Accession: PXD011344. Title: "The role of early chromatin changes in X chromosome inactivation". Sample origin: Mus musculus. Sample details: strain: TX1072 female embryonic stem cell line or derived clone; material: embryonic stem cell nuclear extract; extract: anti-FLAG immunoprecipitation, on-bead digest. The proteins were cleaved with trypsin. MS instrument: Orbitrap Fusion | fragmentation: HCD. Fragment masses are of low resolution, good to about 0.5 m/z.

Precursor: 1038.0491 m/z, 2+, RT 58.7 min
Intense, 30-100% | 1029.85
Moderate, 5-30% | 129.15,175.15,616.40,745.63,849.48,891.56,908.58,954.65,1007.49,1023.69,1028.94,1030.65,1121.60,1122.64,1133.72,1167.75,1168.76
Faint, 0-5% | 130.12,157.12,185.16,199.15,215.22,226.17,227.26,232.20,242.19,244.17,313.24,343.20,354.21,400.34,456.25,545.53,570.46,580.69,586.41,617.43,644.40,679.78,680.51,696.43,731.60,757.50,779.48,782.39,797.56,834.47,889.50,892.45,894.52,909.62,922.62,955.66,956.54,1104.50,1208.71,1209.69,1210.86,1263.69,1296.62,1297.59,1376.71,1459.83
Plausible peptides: {"RGVSSEYEVNPSALLLQGR": "confident"}
PTMs: none
Chemical formula: C89H147N27O30
Calculated monoisotopic mass: 2074.0807 Da
Precursor mass error: +1.4 ppm
Bond coverage: 11 of 18
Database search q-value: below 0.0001
Protein: Protein Shroom3 (Shroom3, Q9QXN0)
Position in protein: 315-333
Organism: Mus musculus
Stretches of unproven order: R1-V3, S5-E6, P11-A13, L15-Q17
Assigned peaks: y1 175.15, y2 232.20, y5 586.41, y9 954.65, y11 1167.75, y13 1459.83, b3 313.24, b4 400.34, b6 616.40, b7 779.48, b8 908.58, b9 1007.49, b10 1121.60, b13 1376.71, y1-H2O 157.12, y2-NH3 215.22, y3-NH3 343.20, y4-NH3 456.25, b8-NH3 891.56, b10-NH3 1104.50, a1 129.15, parent-H2O^2 1028.94, b6 iso1 617.43, b8-NH3 iso1 892.45, b8 iso1 909.62, b10 iso1 1122.64, y11 iso1 1168.76